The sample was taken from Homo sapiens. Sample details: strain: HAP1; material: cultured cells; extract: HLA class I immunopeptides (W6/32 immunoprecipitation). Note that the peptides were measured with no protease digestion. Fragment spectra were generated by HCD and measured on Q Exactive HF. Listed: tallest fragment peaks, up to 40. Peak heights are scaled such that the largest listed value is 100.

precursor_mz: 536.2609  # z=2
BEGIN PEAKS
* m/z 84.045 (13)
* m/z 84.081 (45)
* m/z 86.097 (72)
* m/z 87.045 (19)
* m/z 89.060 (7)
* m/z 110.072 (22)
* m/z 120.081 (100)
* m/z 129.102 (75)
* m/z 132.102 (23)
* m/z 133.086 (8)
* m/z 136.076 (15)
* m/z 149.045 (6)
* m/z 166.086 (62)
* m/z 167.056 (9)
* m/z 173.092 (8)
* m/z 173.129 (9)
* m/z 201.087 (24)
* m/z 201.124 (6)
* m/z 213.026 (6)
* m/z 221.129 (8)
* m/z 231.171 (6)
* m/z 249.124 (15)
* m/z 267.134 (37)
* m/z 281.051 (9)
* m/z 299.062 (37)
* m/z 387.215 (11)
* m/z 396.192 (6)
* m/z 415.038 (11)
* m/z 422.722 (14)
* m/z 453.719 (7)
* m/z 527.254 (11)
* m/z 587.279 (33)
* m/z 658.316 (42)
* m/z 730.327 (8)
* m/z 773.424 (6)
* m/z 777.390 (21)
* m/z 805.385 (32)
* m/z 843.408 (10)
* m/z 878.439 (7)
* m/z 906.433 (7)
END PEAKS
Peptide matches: {"RESVDAFTF": "99%"}
Precursor mass error: +3.7 ppm
Intensity explained: 45%
Cleavages seen: 4 of 8
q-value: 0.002
From protein: Kelch-like protein 26 (KLHL26, Q53HC5)
Position in protein: 181-189
Measured neutral mass: 1070.507 Da
Labelled peaks: 84.045 = immonium E-H2O | 120.081 = immonium F | 166.086 = y1 | 249.124 = y2-H2O | 267.134 = y2 | 396.192 = y3-H2O | 453.719 = b8 2+ | 527.254 = parent-H2O 2+ | 587.279 = b5 | 658.316 = b6 | 777.390 = a7 | 805.385 = b7 | 878.439 = a8 | 906.433 = b8